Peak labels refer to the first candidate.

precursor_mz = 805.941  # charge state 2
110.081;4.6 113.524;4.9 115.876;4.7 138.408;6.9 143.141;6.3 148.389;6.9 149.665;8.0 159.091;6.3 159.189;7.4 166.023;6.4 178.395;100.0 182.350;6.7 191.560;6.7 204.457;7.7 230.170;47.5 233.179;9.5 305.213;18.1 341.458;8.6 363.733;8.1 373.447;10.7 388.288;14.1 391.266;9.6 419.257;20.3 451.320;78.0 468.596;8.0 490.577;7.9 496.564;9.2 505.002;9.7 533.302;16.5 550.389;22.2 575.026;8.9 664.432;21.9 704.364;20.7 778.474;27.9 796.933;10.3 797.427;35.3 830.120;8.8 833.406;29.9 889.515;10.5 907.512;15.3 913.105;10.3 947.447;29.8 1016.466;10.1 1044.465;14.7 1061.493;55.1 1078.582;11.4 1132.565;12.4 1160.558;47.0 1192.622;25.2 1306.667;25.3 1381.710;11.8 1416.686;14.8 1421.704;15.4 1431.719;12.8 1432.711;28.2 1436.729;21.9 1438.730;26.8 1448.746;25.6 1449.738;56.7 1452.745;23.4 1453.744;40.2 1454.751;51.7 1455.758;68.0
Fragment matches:
- 451.32: y1
- 550.39: y2
- 664.43: y3
- 778.47: y4
- 907.51: y5
- 1078.58: y7
- 1192.62: y8
- 419.26: b1
- 533.30: b2
- 704.36: b4
- 833.41: b5
- 947.45: b6
- 1061.49: b7
- 1160.56: b8
- 1044.47: b7-NH3
- 391.27: a1
- 1132.57: a8
- 796.93: prec-H2O^2+
- 797.43: prec-NH3^2+
- 305.21: whole tag
Suggested sequence: [+304.2071]-NNGNENNVK[+304.2071]
Confidence: 99%
PTMs: a TMTpro tag on the N-terminus and a TMTpro tag on K9; Molecular formula: C54[13C]14H113N17[15N]4O23; Bond coverage: 7 of 8; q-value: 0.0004; Protein: Peroxisomal membrane protein import receptor PEX19 (PEX19, Q07418); Protein's organism: Saccharomyces cerevisiae; Measured neutral mass: 1609.867 Da; Order not shown by the fragments: G3-N4

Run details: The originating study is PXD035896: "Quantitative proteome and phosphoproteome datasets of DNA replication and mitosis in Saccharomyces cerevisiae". The specimen is from Saccharomyces cerevisiae. Recorded for this sample: strain: W303; material: cells; genotype: wild type; medium: YEPD (yeast extract, peptone, glucose); method: TMT isobaric labelling. Protease for the digest: trypsin. How were the ions fragmented? By HCD.